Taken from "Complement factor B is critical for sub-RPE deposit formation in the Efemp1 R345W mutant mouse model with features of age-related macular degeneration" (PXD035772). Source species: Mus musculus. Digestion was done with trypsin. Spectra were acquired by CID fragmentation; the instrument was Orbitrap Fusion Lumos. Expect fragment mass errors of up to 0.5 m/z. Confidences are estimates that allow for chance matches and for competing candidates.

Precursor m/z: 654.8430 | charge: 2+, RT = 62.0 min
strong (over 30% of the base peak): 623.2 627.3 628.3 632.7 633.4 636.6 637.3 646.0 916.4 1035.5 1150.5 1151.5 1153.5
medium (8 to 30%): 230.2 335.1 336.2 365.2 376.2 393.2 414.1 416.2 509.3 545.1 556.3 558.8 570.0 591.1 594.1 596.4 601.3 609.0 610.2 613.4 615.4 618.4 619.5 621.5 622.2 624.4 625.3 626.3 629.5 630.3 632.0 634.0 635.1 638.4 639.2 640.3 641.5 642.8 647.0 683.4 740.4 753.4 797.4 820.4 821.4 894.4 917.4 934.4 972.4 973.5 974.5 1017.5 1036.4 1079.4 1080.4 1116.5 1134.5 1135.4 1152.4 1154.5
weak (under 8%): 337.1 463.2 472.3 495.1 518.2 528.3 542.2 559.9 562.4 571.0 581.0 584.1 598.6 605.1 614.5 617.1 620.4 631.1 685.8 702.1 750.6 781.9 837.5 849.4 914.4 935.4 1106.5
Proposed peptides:
#1 (+229.16)-YYTYNTVR [98%]
Modifications: a TMT 6/10/11-plex tag on the N-terminus
Formula: C58[13C]4H90N13[15N]O17
Monoisotopic mass: 1307.6713 Da
Precursor mass error: +0.1 ppm
Intensity explained: 25%
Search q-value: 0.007
Protein: Prolactin-inducible protein homolog (Pip, P02816)
Location: 137-144
Fragment annotation:
* 646.0 = p-18^2
* 916.4 = y7
* 1035.5 = b6
* 1134.5 = b7
* 820.4 = b4
* 934.4 = b5
* 393.2 = b1
* 556.3 = b2
* 753.4 = y6
* 1116.5 = b7-18
* 917.4 = y7 13C
* 1036.4 = b6 13C
* 365.2 = a1
* 821.4 = b4 13C
* 1017.5 = b6-18
* 1135.4 = b7 13C
* 935.4 = b5 13C
* 1106.5 = a7
* 472.3 = y4-17
* 528.3 = a2